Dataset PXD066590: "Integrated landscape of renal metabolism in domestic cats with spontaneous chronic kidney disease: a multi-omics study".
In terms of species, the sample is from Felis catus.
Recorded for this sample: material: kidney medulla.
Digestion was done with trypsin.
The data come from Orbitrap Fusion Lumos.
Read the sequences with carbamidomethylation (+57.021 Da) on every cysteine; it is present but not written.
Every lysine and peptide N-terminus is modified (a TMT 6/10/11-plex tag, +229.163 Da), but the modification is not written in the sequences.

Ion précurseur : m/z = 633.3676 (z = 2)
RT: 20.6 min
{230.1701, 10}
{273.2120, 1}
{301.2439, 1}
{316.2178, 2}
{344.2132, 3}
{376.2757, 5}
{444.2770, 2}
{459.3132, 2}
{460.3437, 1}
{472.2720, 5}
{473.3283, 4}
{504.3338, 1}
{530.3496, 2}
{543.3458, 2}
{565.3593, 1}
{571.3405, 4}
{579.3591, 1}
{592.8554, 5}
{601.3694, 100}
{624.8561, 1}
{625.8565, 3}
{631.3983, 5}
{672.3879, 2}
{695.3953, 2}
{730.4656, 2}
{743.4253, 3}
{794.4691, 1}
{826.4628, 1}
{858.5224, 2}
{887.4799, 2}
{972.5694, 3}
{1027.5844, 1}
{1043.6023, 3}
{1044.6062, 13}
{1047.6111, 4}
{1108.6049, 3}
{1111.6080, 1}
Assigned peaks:
376.2757: y1
695.3953: y4
794.4691: y5
344.2132: b1
472.2720: b2
571.3405: b3
672.3879: b4
743.4253: b5
459.3132: y2-CH4SO
530.3496: y3-CH4SO
631.3983: y4-CH4SO
730.4656: y5-CH4SO
858.5224: y6-CH4SO
826.4628: b6-CH4SO
316.2178: a1
444.2770: a2
543.3458: a3
601.3694: precursor-CH4SO++
624.8561: precursor-NH3++
230.1701: cleaved tag
Interpretation: NQVTAM(+15.99)K, probability 99%
Mods: oxidation on M6
Monoisotopic mass: 1264.7215 Da
Cleavages seen: 6 of 6
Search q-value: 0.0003
Protein match: Dihydrolipoyl dehydrogenase (DLD, A0ABI7X6D9)
Position in protein: 160-166
Protein's organism: Felis catus
Order not fixed by the main ion series: none